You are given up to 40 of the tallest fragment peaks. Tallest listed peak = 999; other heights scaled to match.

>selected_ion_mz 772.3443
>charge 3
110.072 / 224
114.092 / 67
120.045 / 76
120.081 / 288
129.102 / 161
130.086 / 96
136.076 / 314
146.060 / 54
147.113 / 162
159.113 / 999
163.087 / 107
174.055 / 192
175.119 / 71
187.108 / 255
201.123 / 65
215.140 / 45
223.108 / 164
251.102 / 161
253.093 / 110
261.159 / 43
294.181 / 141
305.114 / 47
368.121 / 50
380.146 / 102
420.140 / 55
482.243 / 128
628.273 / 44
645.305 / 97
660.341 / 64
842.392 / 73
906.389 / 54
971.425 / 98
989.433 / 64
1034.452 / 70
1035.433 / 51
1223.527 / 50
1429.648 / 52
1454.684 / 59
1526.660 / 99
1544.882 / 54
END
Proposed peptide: SVW(kyn)FLDHDYLENM(ox)YGMFK, 35%
Neutral mass: 2314.011 Da
Ions assigned: 147.11 (y1), 294.18 (y2), 482.24 (y4), 645.31 (y5), 906.39 (y7), 1035.43 (y8), 187.11 (b2), 129.10 (y1-H2O), 130.09 (y1-NH3), 842.39 (y7-CH4SO), 971.43 (y8-CH4SO), 159.11 (a2), 253.09 (internal DH), 261.16 (internal FL), 368.12 (internal DHD), 110.07 (immonium H), 120.08 (immonium F), 136.08 (immonium Y)

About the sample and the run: The study covers Spodoptera frugiperda and Trichoplusia ni. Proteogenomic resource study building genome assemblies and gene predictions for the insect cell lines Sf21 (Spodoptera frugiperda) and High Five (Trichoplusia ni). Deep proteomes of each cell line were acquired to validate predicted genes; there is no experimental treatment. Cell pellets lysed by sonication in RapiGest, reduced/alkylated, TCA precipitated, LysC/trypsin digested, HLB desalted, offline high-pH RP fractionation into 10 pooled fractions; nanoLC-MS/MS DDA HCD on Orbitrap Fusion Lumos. Experimental condition: strain: Sf21; material: cells; extract: tryptic peptides, high pH reversed-phase prefractionated; method: MaxQuant Andromeda peak list, HCD FTMS. For digestion, trypsin was used. Peaks come from MaxQuant's processed lists, in which most multiply charged fragments are given as 1+.